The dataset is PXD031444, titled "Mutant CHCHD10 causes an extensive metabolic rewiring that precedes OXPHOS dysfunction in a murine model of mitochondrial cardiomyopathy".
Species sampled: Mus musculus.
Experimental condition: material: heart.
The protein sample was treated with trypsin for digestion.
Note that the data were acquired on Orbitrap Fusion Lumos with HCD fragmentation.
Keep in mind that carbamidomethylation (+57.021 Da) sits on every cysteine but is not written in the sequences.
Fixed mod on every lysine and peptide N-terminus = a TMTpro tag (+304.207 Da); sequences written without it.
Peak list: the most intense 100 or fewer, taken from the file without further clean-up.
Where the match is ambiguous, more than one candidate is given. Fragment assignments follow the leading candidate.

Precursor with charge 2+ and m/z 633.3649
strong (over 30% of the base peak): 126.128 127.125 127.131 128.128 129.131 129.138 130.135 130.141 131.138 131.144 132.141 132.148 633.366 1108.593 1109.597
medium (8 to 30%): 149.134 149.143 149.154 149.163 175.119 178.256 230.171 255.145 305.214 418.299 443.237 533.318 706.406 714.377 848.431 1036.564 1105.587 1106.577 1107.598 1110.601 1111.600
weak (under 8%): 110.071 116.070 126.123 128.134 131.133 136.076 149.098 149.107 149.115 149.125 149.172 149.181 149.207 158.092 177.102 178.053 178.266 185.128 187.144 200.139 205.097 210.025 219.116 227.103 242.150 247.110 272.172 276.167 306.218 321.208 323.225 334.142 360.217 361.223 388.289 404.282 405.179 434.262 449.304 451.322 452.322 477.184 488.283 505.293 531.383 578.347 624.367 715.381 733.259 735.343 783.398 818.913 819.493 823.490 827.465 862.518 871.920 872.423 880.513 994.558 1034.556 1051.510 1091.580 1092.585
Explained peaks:
ion	m/z
y1	175.119
y2	272.172
y4	443.237
y6	735.343
y7	848.431
b1	418.299
b2	531.383
b4	823.490
b5	880.513
b6	994.558
y1-NH3	158.092
y2-NH3	255.145
prec(2+)	633.366
Y immonium	136.076
tag ion	305.214
reporter ion	126.123
reporter ion	126.128
reporter ion	127.125
reporter ion	127.131
reporter ion	128.128
reporter ion	128.134
reporter ion	129.131
reporter ion	129.138
reporter ion	130.135
reporter ion	130.141
reporter ion	131.133
reporter ion	131.138
reporter ion	131.144
reporter ion	132.141
reporter ion	132.148
tag ion iso1	306.218
Hits:
  LIYEGNPR | 99%
Monoisotopic mass: 1264.7100 Da
Species: Mus musculus
Measured neutral mass: 1264.715 Da